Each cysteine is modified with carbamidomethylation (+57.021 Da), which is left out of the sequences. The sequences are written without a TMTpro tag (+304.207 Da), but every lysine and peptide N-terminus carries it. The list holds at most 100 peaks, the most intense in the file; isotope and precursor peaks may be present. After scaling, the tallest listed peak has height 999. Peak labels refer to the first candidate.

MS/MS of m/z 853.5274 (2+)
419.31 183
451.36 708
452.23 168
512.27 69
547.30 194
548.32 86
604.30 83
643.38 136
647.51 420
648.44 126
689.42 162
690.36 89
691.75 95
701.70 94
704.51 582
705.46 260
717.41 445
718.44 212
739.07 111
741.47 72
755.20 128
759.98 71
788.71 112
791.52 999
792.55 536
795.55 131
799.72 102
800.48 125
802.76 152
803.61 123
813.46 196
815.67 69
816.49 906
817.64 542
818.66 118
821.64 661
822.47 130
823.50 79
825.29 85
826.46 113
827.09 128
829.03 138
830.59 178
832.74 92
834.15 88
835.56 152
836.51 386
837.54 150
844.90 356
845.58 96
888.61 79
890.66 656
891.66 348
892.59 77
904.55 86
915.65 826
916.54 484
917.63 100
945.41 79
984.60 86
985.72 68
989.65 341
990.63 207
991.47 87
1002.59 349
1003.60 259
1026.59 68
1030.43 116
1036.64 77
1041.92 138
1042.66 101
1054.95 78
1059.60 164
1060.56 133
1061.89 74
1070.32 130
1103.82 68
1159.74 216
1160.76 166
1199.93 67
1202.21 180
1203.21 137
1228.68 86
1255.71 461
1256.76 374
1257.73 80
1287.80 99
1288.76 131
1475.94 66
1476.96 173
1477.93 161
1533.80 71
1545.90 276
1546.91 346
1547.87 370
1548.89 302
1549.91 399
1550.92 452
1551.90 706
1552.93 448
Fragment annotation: y1 at 451.36, y3 at 647.51, y4 at 704.51, y5 at 791.52, y6 at 890.66, y7 at 989.65, y9 at 1159.74, y10 at 1287.80, b1 at 419.31, b2 at 547.30, b3 at 604.30, b4 at 717.41, b5 at 816.49, b6 at 915.65, b7 at 1002.59, b8 at 1059.60, b10 at 1255.71, b7-H2O at 984.60, b8-NH3 at 1042.66, a4 at 689.42, p-H2O^2 at 844.90, y1+i at 452.23, b2+i at 548.32, y3+i at 648.44, y4+i at 705.46, b4+i at 718.44, y5+i at 792.55, b5+i at 817.64, y6+i at 891.66, b6+i at 916.54, y7+i at 990.63, b7+i at 1003.60, b8+i at 1060.56, y9+i at 1160.76, b10+i at 1256.76
Best candidate: NQGLVVSGPVK
Assignment confidence: 0.99
PTMs: only the fixed ones
Calculated mass: 1705.0384 Da
Error: +1.1 ppm
Bond coverage: 9 of 10
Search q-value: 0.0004
Source protein: Microtubule-associated protein 6 (MAP6, Q96JE9)
Protein's organism: Homo sapiens
Precursor neutral mass: 1705.040 Da
Order taken from the database: P9-V10

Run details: The sample analysed here came from Homo sapiens. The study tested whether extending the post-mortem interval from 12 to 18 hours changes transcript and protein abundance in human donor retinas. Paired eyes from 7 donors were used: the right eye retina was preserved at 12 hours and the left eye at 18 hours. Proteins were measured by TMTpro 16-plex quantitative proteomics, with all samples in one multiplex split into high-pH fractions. Conditions of this sample: material: retina (macular punch inferior to fovea); mixed in multiplex: post-mortem interval 12 h and 18 h, 7 donors; fraction: high pH fraction 28% acetonitrile. The digestion used trypsin. MS instrument: Orbitrap Eclipse | fragmentation: CID. Fragment m/z values are accurate only to about 0.5.